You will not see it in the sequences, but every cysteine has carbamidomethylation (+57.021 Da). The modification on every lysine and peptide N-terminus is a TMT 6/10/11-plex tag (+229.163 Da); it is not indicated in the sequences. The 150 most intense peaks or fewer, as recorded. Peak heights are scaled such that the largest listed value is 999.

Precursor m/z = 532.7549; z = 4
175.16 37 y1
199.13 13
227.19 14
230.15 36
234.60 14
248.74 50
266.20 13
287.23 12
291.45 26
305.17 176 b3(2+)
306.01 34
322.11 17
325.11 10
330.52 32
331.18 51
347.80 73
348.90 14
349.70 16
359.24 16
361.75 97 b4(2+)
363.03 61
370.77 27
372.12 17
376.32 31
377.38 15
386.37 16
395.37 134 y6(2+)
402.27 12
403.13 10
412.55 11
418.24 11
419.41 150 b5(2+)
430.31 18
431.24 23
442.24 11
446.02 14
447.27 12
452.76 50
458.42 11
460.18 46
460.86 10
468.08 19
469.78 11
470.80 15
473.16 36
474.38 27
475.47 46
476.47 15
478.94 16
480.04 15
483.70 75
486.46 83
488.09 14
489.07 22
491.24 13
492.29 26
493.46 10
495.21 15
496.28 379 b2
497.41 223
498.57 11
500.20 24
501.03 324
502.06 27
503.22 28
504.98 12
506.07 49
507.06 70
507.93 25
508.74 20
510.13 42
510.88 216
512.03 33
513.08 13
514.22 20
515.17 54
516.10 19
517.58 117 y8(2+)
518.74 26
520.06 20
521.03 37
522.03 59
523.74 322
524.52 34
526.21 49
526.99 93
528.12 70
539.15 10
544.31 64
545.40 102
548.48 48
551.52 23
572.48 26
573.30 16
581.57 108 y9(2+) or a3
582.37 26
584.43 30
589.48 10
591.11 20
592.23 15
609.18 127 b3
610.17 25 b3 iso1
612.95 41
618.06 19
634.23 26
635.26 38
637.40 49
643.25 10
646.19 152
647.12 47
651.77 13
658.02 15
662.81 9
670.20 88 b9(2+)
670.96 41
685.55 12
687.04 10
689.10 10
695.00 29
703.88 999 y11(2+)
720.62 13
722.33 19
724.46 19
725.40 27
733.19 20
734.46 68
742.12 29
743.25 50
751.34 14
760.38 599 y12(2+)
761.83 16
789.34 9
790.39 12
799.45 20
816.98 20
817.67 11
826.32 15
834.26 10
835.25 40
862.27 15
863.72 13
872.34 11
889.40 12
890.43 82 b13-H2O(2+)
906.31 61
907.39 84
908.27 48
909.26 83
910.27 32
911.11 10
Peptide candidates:
- EHLLDEEEDEEEARR | firm, 99%
Calculated monoisotopic mass: 2126.9919 Da
Mass error: -0.7 ppm
Share of listed intensity explained: 39%
Bond coverage: 7 of 14
From protein: WD repeat-containing protein 7 (Wdr7, Q920I9)
Residues: 756-770
Species: Mus musculus
Residues whose order the peaks leave open: E1-H2, E8-D9, E10-R14

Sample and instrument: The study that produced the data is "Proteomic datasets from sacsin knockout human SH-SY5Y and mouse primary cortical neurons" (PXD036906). The biological material was derived from Mus musculus. Proteolysis was carried out with trypsin. Acquired with CID fragmentation. Fragment m/z values are accurate only to about 0.5.